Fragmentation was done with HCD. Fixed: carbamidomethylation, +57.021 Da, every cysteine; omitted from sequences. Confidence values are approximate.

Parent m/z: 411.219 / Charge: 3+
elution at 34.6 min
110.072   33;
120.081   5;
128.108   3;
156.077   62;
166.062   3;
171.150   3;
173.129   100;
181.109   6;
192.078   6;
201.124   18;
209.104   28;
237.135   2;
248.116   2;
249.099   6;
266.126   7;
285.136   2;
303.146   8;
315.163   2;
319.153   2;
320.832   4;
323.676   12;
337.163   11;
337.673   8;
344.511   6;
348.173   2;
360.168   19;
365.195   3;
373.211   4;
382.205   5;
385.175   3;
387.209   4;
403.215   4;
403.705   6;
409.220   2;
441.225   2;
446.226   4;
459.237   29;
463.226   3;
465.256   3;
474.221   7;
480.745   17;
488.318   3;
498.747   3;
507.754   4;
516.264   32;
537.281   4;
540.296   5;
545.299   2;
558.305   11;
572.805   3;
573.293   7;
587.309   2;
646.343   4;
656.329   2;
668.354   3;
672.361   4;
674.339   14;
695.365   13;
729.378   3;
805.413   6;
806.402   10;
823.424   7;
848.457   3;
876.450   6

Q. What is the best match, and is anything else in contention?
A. SLAHQHVVGFH (very strong, 99%)

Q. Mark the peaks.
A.
  110.072 imm. H
  120.081 imm. F
  156.077 y1
  173.129 a2
  181.109 internal AH-CO
  201.124 b2
  209.104 internal AH
  237.135 internal HV
  266.126 internal HQ
  285.136 y2-H2O
  303.146 y2
  320.832 y8 3+
  337.163 internal AHQ
  337.673 b6 2+
  344.511 y9 3+
  360.168 y3
  365.195 internal QHV
  382.205 y10 3+
  387.209 b7 2+
  403.705 y7-NH3 2+
  409.220 b4
  441.225 y4-H2O
  459.237 y4
  465.256 b9 2+
  474.221 internal AHQH
  480.745 y8 2+
  507.754 y9-NH3 2+
  516.264 y9 2+
  537.281 b5
  558.305 y5
  572.805 y10 2+
  646.343 a6
  656.329 b6-H2O
  674.339 b6
  695.365 y6
  806.402 y7-NH3
  823.424 y7